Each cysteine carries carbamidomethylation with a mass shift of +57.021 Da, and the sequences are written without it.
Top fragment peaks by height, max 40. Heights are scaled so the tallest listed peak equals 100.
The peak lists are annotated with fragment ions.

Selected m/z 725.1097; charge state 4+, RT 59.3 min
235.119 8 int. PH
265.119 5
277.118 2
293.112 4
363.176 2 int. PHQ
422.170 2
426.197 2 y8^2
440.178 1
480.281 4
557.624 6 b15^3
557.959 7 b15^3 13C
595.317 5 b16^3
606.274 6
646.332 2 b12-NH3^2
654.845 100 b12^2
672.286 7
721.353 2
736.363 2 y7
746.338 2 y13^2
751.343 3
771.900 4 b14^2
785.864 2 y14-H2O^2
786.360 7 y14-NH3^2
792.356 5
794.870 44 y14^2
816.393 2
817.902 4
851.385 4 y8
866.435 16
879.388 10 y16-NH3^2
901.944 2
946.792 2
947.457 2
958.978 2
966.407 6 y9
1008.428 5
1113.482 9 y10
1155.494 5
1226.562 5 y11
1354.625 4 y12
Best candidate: RRIPVSQPGMADPHQLFDDTSSAQSR picked at isotope +1
ID confidence: high, 90%
Matched intensity: 74%; Bond coverage: 8 of 25; Organism: Homo sapiens; Order taken from the database: R1-D12, T20-R26

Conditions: The sample was taken from Homo sapiens. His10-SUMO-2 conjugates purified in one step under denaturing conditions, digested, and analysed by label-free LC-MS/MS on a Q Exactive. Sample conditions: strain: U2OS; extract: His10-SUMO-2 conjugate purification (denaturing). Protease for the digest: trypsin. How were the ions fragmented? By HCD.